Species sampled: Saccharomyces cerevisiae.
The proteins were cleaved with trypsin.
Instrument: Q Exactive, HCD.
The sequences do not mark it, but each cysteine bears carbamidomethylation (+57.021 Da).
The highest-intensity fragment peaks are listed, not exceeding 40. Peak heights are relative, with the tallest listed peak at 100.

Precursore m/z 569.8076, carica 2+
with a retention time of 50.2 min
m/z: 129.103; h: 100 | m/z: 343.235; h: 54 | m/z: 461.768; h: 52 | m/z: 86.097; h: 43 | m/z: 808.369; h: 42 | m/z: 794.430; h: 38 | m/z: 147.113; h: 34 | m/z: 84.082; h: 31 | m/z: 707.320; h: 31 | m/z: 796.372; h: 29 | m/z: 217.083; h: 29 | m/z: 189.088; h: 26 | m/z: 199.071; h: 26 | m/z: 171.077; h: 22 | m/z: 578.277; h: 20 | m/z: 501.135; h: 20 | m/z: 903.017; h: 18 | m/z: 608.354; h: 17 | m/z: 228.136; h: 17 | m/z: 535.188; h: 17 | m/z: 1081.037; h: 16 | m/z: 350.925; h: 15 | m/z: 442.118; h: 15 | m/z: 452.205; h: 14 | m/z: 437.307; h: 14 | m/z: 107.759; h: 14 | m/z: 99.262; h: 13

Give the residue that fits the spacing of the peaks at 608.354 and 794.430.
Spacing 186.076 -> tryptophan (W), residue mass 186.079.

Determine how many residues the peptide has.
The peptide has 9 residues.

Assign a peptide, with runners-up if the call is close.
TDKWQHPVK, 99%

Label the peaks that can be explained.
- y1, 147.113
- y3, 343.235
- y5, 608.354
- y6, 794.430
- y7²⁺, 461.768
- b2, 217.083
- b6, 796.372
- y1-H2O, 129.103
- b2-H2O, 199.071
- a2, 189.088
- internal-WQH, 452.205
- K-NH3 immonium, 84.082